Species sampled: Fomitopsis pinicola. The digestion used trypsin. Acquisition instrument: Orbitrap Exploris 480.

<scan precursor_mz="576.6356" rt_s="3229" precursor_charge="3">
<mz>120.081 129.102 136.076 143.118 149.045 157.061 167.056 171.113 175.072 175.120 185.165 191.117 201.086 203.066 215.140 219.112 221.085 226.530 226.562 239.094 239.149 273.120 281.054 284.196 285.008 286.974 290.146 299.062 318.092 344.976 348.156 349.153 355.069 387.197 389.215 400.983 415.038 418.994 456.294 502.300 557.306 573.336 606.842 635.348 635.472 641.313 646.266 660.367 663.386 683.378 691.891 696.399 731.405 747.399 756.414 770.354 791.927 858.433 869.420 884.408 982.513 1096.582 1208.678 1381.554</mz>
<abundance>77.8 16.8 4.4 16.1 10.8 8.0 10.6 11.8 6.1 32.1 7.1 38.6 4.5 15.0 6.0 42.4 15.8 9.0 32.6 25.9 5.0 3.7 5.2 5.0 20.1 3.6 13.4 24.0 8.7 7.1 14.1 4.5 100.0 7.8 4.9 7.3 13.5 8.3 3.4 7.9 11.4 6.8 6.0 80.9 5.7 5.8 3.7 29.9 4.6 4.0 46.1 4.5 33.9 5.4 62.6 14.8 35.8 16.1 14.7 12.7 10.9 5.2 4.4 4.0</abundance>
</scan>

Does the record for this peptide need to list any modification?
No, none to report.

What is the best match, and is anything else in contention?
SDDPVKNQIASALVDR
Confidence: 0.99

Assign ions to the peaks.
175.072 is a2, 175.120 is y1, 203.066 is b2, 273.120 is y2-NH3, 290.146 is y2, 318.092 is b3, 389.215 is y3, 502.300 is y4, 573.336 is y5, 660.367 is y6, 731.405 is y7, 884.408 is b8

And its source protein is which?
Phospholipase (FOMPIDRAFT_1039435, S8ER13, Fomitopsis schrenkii), residues 411 to 426.

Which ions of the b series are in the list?
b2, b3 and b8.

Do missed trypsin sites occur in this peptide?
Yes: after K6 (1 in all).